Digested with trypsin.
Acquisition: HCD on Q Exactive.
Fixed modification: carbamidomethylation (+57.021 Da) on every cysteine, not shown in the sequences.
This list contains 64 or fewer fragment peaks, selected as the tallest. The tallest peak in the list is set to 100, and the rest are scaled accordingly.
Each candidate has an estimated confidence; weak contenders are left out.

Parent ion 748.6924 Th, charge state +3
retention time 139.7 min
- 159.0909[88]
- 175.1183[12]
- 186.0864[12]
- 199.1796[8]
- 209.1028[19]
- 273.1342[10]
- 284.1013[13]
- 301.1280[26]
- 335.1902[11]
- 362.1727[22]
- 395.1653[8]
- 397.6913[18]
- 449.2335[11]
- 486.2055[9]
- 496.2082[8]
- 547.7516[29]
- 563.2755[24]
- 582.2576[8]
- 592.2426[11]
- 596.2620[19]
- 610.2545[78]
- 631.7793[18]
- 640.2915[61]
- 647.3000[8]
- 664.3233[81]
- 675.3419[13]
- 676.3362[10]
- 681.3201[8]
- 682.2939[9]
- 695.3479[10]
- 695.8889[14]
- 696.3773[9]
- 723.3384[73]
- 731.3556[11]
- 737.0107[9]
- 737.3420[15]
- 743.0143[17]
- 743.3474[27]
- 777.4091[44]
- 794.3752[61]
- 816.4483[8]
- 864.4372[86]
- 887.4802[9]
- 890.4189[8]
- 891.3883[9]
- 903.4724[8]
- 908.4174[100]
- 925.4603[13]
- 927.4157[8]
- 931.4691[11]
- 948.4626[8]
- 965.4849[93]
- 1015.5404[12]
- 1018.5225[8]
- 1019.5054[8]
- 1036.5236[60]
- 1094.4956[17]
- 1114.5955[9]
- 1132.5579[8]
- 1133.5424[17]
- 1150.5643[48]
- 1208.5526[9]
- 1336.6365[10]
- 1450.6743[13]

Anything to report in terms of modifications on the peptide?
No, nothing to report.

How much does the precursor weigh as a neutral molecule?
2243.055 Da, where the mass equals 3 times (m/z − 1.00728).

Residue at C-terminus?
The residue is lysine (K).

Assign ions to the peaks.
335.1902 (y(3) +STK); 449.2335 (y(4) +N); 563.2755 (y(5) +N); 664.3233 (y(6) +T); 777.4091 (y(7) +I); 864.4372 (y(8) +S); 965.4849 (y(9) +T); 1036.5236 (y(10) +A); 1150.5643 (y(11) +N); 1336.6365 (y(12) +W); 1450.6743 (y(13) +N); 209.1028 (b(2) +HA); 395.1653 (b(4) +DA); 496.2082 (b(5) +T); 610.2545 (b(6) +N); 723.3384 (b(7) +I); 362.1727 (b(7)(2+)); 794.3752 (b(8) +A); 397.6913 (b(8)(2+)); 908.4174 (b(9) +N); 1094.4956 (b(10) +W); 547.7516 (b(10)(2+)); 640.2915 (b(12)(2+) +NA); 273.1342 (y(5)-H2O(2+)); 647.3000 (y(6)-NH3); 948.4626 (y(9)-NH3); 1132.5579 (y(11)-H2O); 1133.5424 (y(11)-NH3); 592.2426 (b(6)-H2O); 891.3883 (b(9)-NH3); 596.2620 (b(11)-NH3(2+)); 631.7793 (b(12)-NH3(2+)); 582.2576 (a(6)); 695.3479 (a(7)); 743.0143 (parent-NH3(3+)); 186.0864 (int(AN)); 301.1280 (int(NW)); 486.2055 (int(ANWN)); 159.0909 (immonium W); 743.3474 (parent-NH3(3+) isotope)

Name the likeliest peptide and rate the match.
HADATNIANWNATSITNNSTK
Confidence in the match: 99%

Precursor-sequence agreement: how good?
Theoretical m/z = 748.6928, thus error = -0.6 ppm.